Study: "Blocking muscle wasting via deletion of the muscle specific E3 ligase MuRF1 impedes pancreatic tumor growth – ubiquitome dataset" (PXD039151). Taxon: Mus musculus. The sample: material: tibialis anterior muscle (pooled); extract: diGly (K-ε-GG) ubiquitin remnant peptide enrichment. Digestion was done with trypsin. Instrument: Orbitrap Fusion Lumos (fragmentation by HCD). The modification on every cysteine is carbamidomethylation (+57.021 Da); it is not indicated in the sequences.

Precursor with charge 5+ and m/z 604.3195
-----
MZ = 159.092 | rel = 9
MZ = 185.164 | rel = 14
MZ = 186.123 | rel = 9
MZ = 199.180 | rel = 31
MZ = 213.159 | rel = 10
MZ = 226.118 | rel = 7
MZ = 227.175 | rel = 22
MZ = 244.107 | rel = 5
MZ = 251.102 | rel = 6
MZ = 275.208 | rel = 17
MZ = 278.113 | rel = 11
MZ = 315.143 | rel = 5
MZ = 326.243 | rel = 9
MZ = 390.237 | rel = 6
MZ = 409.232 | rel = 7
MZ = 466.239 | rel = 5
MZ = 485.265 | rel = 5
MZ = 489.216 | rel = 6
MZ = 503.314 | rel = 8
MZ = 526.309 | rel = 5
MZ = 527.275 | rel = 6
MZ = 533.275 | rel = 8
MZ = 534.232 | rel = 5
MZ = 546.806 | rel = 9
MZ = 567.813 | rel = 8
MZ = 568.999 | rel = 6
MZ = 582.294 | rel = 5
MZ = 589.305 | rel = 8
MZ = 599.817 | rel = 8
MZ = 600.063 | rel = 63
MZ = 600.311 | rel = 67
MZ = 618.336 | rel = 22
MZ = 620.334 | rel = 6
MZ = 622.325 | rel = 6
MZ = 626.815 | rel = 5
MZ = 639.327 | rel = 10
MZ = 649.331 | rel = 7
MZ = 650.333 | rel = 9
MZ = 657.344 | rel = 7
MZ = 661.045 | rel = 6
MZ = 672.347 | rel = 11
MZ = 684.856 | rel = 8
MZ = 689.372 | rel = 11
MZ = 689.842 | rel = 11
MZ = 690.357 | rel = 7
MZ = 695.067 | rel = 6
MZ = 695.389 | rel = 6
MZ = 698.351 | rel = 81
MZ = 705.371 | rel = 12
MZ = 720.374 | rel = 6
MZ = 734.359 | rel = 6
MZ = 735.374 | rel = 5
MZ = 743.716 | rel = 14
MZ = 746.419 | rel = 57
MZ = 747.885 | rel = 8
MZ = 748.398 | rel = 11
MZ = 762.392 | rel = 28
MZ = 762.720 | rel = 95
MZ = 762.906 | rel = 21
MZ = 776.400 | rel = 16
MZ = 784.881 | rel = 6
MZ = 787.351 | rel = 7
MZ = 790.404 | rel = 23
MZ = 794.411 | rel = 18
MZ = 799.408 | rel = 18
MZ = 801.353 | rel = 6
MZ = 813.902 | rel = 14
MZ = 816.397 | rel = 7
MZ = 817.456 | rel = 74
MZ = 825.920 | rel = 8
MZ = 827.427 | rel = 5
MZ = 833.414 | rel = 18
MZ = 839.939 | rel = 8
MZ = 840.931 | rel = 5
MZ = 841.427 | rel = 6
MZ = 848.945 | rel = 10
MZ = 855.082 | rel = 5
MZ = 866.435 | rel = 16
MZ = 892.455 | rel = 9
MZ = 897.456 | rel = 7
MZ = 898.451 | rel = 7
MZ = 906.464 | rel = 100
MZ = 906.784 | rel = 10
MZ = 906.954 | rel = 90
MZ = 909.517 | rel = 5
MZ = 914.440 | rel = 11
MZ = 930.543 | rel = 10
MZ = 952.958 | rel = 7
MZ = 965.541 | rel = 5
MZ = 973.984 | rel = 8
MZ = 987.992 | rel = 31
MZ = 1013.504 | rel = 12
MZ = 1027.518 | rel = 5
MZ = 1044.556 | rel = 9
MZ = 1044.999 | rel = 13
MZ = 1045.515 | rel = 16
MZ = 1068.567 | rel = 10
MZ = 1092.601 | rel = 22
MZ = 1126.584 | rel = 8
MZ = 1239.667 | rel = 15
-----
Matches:
1) ILVLVSHSQDFLNGVCTNIIHMHNKK | 99%
Modified residues: only the fixed ones; Chemical formula: C133H217N39O37S2; Backbone bonds with an ion: 14 of 25; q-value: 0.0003; Protein: ATP-binding cassette sub-family F member 2 (Abcf2, Q99LE6); Location: 282-307; Organism: Mus musculus; Precursor neutral mass: 3016.561 Da
Annotation:
275.208  y2
526.309  y4
657.344  y5
794.411  y6
567.813  y9++
618.336  y10++
698.351  y11++
747.885  y12++
776.400  y13++
833.414  y14++
227.175  b2
326.243  b3
1092.601  b10
546.806  b10++
1239.667  b11
620.334  b11++
689.842  y11-NH3++
199.180  a2